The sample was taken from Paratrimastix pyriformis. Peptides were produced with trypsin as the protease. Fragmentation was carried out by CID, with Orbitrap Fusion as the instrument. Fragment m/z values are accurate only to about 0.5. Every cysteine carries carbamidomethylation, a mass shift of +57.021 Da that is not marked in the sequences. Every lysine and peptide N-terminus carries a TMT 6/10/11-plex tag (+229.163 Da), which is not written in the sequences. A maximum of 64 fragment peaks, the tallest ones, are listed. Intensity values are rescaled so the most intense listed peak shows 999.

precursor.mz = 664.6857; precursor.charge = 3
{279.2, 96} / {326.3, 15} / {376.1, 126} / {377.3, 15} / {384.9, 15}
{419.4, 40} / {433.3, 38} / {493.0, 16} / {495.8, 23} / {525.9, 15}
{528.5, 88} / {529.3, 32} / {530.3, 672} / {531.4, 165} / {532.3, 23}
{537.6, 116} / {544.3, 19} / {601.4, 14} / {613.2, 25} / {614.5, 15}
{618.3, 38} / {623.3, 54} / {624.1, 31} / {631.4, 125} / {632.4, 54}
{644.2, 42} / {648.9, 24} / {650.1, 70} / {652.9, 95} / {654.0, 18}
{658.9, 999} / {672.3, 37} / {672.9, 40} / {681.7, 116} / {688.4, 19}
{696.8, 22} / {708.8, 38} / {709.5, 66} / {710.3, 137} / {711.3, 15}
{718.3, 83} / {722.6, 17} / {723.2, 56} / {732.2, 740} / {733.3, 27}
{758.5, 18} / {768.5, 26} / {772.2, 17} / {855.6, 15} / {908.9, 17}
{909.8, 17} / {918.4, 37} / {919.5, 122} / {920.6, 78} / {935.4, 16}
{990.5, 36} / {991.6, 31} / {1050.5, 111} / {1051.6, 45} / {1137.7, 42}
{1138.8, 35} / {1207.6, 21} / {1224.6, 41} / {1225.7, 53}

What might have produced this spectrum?
GMSIWDAFSHTPGK - 99%

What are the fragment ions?
433.3 = y2, 495.8 = b7 2+, 528.5 = y8-H2O 2+, 530.3 = y3, 531.4 = y3 13C, 537.6 = y8 2+, 618.3 = b4, 631.4 = y4, 632.4 = y4 13C, 658.9 = p-H2O 3+, 681.7 = b10 2+, 732.2 = b11 2+, 768.5 = y5, 855.6 = y6, 919.5 = b6, 920.6 = b6 13C, 990.5 = b7, 1137.7 = b8, 1138.8 = b8 13C, 1224.6 = b9

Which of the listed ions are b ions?
b4, b6, b7, b8, b9, b10 and b11.

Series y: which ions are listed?
y2, y3, y4, y5, y6 and y8.